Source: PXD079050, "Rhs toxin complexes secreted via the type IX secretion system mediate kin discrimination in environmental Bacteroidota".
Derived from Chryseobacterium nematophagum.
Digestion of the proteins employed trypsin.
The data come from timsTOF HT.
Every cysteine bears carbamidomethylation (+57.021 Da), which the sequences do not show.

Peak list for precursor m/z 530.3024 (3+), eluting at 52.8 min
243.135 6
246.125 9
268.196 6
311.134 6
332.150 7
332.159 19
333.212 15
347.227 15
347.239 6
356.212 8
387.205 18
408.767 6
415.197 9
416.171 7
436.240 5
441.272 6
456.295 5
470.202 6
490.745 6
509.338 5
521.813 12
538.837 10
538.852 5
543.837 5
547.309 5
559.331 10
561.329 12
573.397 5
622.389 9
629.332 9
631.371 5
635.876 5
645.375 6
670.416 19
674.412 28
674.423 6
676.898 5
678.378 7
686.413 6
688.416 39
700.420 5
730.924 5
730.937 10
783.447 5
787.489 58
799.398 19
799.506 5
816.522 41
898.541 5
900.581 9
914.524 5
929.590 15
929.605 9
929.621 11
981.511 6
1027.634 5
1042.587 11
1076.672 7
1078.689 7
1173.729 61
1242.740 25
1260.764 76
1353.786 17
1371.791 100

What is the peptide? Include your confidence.
EAQSPFLKDLLSIK [very high]

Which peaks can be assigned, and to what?
1371.791: y12-NH3 | 1260.764: y11 | 1173.729: y10 | 816.522: y7 | 688.416: y6 | 1242.740: y11-H2O | 670.416: y6-H2O | 332.159: SPF internal | 347.227: y3 | 538.837: y9++ | 929.605: y8 | 1076.672: y9 | 416.171: b4 | 311.134: b3-H2O | 408.767: y7++ | 799.506: y7-NH3 | 573.397: y5 | 456.295: y8-H2O++
Probably mixed in: CILLEVVSK, charge 2, m/z 530.80; its peaks: 333.212: y3 | 387.205: b3 | 629.332: b5 | 674.412: y6 | 787.489: y7 | 900.581: y8